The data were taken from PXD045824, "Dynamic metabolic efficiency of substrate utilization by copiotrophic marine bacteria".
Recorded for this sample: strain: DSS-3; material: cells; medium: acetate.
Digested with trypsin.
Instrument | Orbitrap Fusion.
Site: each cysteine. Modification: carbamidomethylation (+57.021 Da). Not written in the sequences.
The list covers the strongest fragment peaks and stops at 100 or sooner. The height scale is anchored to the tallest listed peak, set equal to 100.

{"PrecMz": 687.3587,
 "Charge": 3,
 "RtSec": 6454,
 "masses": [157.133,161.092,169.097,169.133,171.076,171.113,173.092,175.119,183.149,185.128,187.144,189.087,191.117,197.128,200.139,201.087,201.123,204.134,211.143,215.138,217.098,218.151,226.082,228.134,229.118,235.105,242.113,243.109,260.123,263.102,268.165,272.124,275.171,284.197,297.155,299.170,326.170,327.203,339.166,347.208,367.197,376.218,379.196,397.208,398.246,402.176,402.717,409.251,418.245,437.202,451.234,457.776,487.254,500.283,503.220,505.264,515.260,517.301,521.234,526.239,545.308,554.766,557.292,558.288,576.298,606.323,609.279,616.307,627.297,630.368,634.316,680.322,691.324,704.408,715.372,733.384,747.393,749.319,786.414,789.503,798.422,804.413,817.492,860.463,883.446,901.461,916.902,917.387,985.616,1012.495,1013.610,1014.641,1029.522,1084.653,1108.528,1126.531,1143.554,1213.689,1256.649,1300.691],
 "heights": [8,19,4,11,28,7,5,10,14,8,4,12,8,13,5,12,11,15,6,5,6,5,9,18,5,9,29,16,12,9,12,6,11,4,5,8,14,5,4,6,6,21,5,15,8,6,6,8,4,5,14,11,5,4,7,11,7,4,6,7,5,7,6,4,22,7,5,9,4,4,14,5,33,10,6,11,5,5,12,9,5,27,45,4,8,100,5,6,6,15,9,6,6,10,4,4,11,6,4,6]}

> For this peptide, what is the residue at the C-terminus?
K, that is, lysine.

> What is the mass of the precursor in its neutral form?
It is 2059.054 Da, since (m/z − 1.00728) × 3 gives that value.

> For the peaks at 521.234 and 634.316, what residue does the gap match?
The gap is 113.082, which matches leucine or isoleucine (L/I), residue mass 113.084.

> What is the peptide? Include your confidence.
TSAFGGIVALNQPLDAETAGK (near certain)

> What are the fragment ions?
157.133 -> AL-28 internal, 161.092 -> a2, 171.076 -> b2-18, 171.113 -> GI internal, 173.092 -> TA internal, 183.149 -> PL-28 internal, 185.128 -> AL internal, 189.087 -> b2, 200.139 -> LN-28 internal, 201.087 -> AE internal, 201.123 -> LD-28 internal, 204.134 -> y2, 211.143 -> PL internal, 228.134 -> LN internal, 229.118 -> LD internal, 242.113 -> b3-18, 243.109 -> NQ internal, 260.123 -> b3, 275.171 -> y3, 284.197 -> IVA internal, 299.170 -> ALN internal, 326.170 -> PLD internal, 327.203 -> GGIV internal, 376.218 -> y4, 397.208 -> PLDA internal, 451.234 -> y9^2+, 487.254 -> y5-18, 503.220 -> b6-18, 505.264 -> y5, 515.260 -> y10^2+, 521.234 -> b6, 558.288 -> y6-18, 576.298 -> y6, 606.323 -> a7, 616.307 -> b7-18, 627.297 -> PLDAET internal, 634.316 -> b7, 691.324 -> y7, 715.372 -> b8-18, 733.384 -> b8, 786.414 -> b9-18, 883.446 -> y9-18, 901.461 -> y9, 1012.495 -> y10-17, 1029.522 -> y10, 1126.531 -> y11-17, 1143.554 -> y11, 1256.649 -> b13

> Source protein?
Bifunctional purine biosynthesis protein PurH (purH, Q5LN38, Ruegeria pomeroyi), residues 306 to 326.